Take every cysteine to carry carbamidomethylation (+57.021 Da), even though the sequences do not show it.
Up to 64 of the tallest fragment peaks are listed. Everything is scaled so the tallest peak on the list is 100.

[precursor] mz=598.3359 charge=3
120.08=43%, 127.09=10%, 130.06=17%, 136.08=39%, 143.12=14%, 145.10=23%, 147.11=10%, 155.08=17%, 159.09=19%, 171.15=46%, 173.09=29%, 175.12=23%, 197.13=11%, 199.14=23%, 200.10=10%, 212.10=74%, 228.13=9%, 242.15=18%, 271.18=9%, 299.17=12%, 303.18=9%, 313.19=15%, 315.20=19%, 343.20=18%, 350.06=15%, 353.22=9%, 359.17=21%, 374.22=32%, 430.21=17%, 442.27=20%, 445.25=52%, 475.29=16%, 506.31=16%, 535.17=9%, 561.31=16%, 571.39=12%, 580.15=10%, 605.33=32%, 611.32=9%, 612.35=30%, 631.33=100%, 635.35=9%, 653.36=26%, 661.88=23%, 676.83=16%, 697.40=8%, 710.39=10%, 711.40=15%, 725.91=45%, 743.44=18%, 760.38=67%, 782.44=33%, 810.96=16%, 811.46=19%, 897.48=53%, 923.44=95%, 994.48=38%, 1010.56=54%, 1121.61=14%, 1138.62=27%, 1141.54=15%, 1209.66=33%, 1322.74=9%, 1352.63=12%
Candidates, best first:
1. ATGLGALAQLDAVHNTLK, high, 99%
Modified residues: none; Chemical formula: C78H133N23O25; Matched intensity: 42%; Bonds covered: 11 of 17; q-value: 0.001; Protein: Phenolphthiocerol/phthiocerol polyketide synthase subunit E (ppsE, P9WQE1); Location: 1325-1342; Species: Mycobacterium tuberculosis; Precursor neutral mass: 1791.986 Da; Termini: one end was not made by the enzyme; Residues the ladder does not order: A1-T2, G3-L4, D11-V13, N15-L17
Peak labels:
145.10 a2
147.11 y1
155.08 b2-H2O
173.09 b2
212.10 b3-H2O
228.13 int GLG
242.15 int LGA
299.17 int GLGA
313.19 int LAQ
315.20 a4
343.20 b4
475.29 y4
561.31 y10-NH3^2+
605.33 y11^2+
612.35 y5
653.36 y12-NH3^2+
661.88 y12^2+
697.40 y13^2+
725.91 y14^2+
810.96 y16^2+
811.46 y16^2+ M+1
897.48 y8
1010.56 y9
1121.61 y10-NH3
1138.62 y10
1209.66 y11
1322.74 y12

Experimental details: Sample from Mycobacterium tuberculosis H37Rv. The study uses induction of the ribosome-stalling toxin VapC4 in Mycobacterium tuberculosis to find newly synthesized proteins and help annotate open reading frames. A vapC4 expression plasmid was induced (or not) with anhydrotetracycline in a parental strain and a vapBC4 deletion strain, and nascent proteins were labelled and enriched. Cleavage enzyme: trypsin. Spectra from Orbitrap Eclipse.